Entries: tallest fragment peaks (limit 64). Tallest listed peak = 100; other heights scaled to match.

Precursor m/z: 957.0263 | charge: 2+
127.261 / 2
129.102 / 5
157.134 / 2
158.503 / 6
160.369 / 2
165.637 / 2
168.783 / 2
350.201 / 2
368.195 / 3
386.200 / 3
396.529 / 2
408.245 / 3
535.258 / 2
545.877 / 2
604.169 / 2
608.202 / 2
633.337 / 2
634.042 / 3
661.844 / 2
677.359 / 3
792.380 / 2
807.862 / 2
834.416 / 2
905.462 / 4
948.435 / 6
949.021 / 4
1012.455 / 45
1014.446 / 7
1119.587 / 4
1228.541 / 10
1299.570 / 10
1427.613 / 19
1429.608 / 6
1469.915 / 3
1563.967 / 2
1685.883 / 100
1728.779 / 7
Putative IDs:
#1 VKPNQQVTIIDSEGKTR (prob. 90%)
PTMs: none | Explained intensity: 40% | Bonds covered: 5 of 16 | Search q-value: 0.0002 | Protein: Large ribosomal subunit assembly factor BipA (bipA, P0A3B3) | Location: 231-247 | Taxon: Escherichia coli | Observed mass: 1912.038 Da | Order taken from the database: V1-K2, P3-V7, T8-I9, S12-R17
Peak annotations: 677.359 -> y6 | 792.380 -> y7 | 905.462 -> y8 | 1119.587 -> y10 | 1685.883 -> y15

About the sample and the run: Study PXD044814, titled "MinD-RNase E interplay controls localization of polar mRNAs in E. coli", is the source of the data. The sample material stems from Escherichia coli. Protein cleavage by trypsin. The mass spectrometer used for acquisition was Q Exactive Plus. The peak lists were processed by MaxQuant, which moves fragments of known charge to their 1+ m/z.